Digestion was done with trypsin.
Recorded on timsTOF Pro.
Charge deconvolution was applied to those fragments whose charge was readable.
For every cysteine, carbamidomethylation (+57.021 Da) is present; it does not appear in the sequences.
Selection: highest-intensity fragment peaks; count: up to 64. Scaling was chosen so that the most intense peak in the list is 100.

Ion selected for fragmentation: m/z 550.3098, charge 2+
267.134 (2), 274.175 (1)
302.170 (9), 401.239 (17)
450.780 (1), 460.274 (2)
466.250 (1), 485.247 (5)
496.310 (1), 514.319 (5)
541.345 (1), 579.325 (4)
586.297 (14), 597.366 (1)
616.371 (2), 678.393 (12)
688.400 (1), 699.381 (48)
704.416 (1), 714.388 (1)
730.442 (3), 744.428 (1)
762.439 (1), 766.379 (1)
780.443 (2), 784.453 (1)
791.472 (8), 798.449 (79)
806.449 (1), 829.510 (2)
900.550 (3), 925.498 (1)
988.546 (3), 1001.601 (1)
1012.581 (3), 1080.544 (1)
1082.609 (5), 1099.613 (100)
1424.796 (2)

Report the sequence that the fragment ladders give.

A neutral mass of 1098.605 Da follows from the precursor at m/z 550.3098 with charge 2+.

y series | from C-terminus | start H2O + H+ (19.018):
y(n) 485.247: +466.229 = a gap (residues unknown)
y(n) 586.297: +101.050 = T
y(n) 699.381: +113.084 = L/I
y(n) 798.449: +99.068 = V
y(n) 1012.581: +214.132 = perhaps L/I + T (order unknown)
Taking the last y ion from MH+ leaves 87.03 = S

b-ion series, N-terminus onward, starting at 1.007 (a proton):
b(n) 302.170: +301.163 = a gap (residues unknown)
b(n) 401.239: +99.069 = V
b(n) 514.319: +113.080 = L/I
b(n) 762.439: +248.120 = perhaps F + T (order unknown)
b(n) 925.498: +163.059 = Y
Step from the final b ion to the whole peptide (MH+ - H2O): 156.10 = R

b 762.439 plus y 485.247 differs from the neutral mass plus two protons by 147.07 = F

The steps fix S[214.132]VLTFYR, where a mass stands for residues that they leave open. Mass does not tell L from I, so L stands for either.

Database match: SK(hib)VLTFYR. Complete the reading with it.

214.132 Da is K(hib), whose residues add up to 214.132.
Calculated mass 1098.607 Da; observed 1098.605 Da.

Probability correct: 0.90
Fragment assignments: 274.175 [a2]; 302.170 [b2]; 401.239 [b3]; 485.247 [y3]; 496.310 [b4-H2O]; 514.319 [b4]; 586.297 [y4]; 699.381 [y5]; 744.428 [b6-H2O]; 762.439 [b6]; 780.443 [y6-H2O]; 798.449 [y6]; 925.498 [b7]; 1012.581 [y7]; 1099.613 [precursor]